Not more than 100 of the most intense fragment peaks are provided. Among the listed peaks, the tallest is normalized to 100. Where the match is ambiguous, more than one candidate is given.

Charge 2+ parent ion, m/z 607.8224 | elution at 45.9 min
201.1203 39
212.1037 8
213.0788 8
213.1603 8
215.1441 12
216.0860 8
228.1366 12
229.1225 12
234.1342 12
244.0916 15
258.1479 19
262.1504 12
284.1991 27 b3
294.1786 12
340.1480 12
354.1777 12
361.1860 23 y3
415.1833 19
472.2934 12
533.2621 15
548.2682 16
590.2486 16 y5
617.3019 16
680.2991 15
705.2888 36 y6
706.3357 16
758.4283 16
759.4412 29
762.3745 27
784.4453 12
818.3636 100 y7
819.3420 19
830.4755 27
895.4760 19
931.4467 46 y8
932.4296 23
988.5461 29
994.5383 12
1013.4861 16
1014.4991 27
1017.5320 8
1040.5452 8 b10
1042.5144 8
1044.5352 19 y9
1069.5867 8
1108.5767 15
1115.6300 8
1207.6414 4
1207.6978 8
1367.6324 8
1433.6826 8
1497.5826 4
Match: AVLILDNDGER 0.99
PTMs: none | Intensity explained: 30% | Cleavages seen: 7 of 10 | Measured neutral mass: 1213.630 Da | Order taken from the database: A1-V2, N7-D8, G9-E10

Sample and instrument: Species sampled: Oncorhynchus mykiss. Experimental condition: material: posterior intestinal mucosa; treatment: Yersinia ruckeri biotype 2 (A7959-11) bath exposure; time: 3 days post exposure; extract: FASP tryptic digest. Enzyme used for proteolysis: trypsin. Data acquired on TripleTOF 5600.